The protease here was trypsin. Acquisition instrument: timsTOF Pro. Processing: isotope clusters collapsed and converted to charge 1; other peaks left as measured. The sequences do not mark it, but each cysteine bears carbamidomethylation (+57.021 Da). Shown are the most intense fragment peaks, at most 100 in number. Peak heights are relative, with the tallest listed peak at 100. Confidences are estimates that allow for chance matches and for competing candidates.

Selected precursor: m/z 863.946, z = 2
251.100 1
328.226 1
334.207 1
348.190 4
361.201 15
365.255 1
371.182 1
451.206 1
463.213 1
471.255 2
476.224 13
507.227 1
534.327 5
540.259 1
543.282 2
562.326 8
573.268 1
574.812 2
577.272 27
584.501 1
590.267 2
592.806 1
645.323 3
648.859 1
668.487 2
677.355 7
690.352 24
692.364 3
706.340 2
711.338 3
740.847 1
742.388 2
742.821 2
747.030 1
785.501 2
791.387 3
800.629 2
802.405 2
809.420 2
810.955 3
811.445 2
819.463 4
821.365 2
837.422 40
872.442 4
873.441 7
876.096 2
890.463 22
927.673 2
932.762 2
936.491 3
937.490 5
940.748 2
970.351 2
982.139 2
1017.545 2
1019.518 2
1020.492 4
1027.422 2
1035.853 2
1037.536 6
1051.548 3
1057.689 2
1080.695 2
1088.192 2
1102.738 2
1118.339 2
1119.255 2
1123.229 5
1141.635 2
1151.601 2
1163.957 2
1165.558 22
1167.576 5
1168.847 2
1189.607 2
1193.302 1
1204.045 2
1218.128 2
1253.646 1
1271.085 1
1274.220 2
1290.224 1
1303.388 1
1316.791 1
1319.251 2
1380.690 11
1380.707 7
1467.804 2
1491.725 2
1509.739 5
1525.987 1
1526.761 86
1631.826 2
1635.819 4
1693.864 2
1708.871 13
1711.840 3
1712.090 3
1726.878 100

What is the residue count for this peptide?
Number of residues: 13.

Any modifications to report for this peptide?
Yep: hydroxyisobutyrylation on K4.

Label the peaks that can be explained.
[(361.201, "y2+ +WR"), (476.224, "y3+ +D"), (577.272, "y4+ +T"), (690.352, "y5+ +L"), (837.422, "y6+ +F"), (936.491, "y7+ +V"), (1165.558, "y9+ +DN"), (1526.761, "y11+ +FK[+86.0368]"), (348.190, "b3+ +TVF"), (562.326, "b4+ +K[+86.0368]"), (677.355, "b5+ +D"), (791.387, "b6+ +N"), (890.463, "b7+ +V"), (1037.536, "b8+ +F"), (1509.739, "y11-NH3+"), (872.442, "b7-H2O+"), (873.441, "b7-NH3+"), (1019.518, "b8-H2O+"), (1020.492, "b8-NH3+"), (534.327, "a4+"), (1726.878, "precursor+")]

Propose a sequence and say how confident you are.
1. TVFK[+86.0368]DNVFLTDWR	high

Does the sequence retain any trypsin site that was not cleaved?
No, none.

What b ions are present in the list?
b3, b4, b5, b6, b7 and b8.